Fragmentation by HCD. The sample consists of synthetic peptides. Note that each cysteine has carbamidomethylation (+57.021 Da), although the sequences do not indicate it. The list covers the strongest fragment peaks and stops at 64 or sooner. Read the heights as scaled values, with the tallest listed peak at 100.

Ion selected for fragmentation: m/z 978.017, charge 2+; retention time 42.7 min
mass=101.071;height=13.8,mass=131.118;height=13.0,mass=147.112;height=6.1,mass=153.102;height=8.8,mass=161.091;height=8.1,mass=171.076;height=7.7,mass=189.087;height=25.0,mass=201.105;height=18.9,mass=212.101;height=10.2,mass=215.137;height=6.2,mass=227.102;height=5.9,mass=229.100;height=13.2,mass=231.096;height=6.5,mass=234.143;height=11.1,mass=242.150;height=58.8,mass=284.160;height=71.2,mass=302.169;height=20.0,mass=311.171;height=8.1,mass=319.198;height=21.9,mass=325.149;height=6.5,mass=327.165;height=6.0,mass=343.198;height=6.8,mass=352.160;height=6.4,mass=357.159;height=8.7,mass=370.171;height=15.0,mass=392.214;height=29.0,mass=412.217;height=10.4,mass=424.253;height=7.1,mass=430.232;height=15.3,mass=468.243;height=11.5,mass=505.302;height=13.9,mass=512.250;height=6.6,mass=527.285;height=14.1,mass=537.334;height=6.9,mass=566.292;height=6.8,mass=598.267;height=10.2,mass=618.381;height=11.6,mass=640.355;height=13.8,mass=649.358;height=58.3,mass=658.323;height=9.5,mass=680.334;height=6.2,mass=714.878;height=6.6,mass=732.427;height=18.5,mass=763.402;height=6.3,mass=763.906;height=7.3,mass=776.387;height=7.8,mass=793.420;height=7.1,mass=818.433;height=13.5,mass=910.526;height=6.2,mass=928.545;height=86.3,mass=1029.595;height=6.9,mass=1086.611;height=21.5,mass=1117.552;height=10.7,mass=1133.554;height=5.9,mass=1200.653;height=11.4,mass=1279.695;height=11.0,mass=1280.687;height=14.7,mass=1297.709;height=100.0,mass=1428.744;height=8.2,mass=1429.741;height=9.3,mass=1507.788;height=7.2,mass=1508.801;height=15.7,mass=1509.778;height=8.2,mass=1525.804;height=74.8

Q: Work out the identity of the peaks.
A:
y1 +K: 147.112
y2 +S: 234.143
y4 +GT: 392.214
y5 +L: 505.302
y6 +L: 618.381
y7 +N: 732.427
y9 +PV: 928.545
y10 +T: 1029.595
y11 +G: 1086.611
y12 +N: 1200.653
y13 +P: 1297.709
y13 2+: 649.358
y14 +M: 1428.744
y14 2+: 714.878
y15 +P: 1525.804
y15 2+: 763.402
b2 +ST: 189.087
b3 +L: 302.169
b4 +Q: 430.232
b5 +P: 527.285
b6 +M: 658.323
y9-H2O: 910.526
y13-H2O: 1279.695
y13-NH3: 1280.687
y13-H2O 2+: 640.355
y15-H2O: 1507.788
y15-NH3: 1508.801
y16-H2O 2+: 818.433
b2-H2O: 171.076
b3-H2O: 284.160
b4-H2O: 412.217
a2: 161.091
int(PM-CO): 201.105
int(PN): 212.101
int(TL): 215.137
int(PM): 229.100
int(LQ): 242.150
int(PVN): 311.171
int(TLQ): 343.198
int(QPM): 357.159
int(PNGT): 370.171
int(PVNL): 424.253
int(PNGTPV): 566.292
int(PMPNGT): 598.267
imm Q: 101.071
y15 2+ 13C: 763.906
y14 13C: 1429.741

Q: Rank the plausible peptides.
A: STLQPMPNGTPVNLLGTSK (prob. 99%)

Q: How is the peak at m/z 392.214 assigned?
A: mz=392.214; ion=y4; description=the last 4 residues (GTSK), charge 1+

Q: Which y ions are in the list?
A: y1, y2, y4, y5, y6, y7, y9, y10, y11, y12, y13, y14 and y15.

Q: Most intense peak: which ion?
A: The m/z 1297.709 peak is y13, meaning the last 13 residues (PNGTPVNLLGTSK), charge 1+.

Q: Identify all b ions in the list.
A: b2, b3, b4, b5 and b6.